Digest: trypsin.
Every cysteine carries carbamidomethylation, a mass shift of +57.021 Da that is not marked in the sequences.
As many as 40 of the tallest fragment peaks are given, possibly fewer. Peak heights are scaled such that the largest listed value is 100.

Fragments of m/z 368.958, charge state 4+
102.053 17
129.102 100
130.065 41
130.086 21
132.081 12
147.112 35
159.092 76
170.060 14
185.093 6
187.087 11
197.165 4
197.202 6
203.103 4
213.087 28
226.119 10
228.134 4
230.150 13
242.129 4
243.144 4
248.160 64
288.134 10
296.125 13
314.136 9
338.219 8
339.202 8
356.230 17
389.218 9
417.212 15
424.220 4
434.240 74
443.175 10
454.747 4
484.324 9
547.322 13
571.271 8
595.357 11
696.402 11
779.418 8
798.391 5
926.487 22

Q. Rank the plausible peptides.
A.
- KNLKPDTEIWTK (confidence 99%)

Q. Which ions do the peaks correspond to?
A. {"y1-H2O": 129.102, "imm. W": 159.092, "y3": 434.240, "y2": 248.160, "y1": 147.112, "internal PD": 213.087, "b8": 926.487, "y1-NH3": 130.086, "b3": 356.230, "y3-NH3": 417.212, "internal PDT-H2O": 296.125, "y4": 547.322, "y2-H2O": 230.150, "b6": 696.402, "internal PDTE": 443.175, "b2-NH3": 226.119, "internal WT": 288.134, "b4": 484.324, "internal PDT": 314.136, "b3-NH3": 339.202, "b3-H2O": 338.219, "internal PD-CO": 185.093, "b8-H2O++": 454.747, "b2": 243.144, "internal NL": 228.134}

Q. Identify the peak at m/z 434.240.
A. The signal at m/z 434.240 is annotated y3: the last 3 residues (WTK), charge 1+.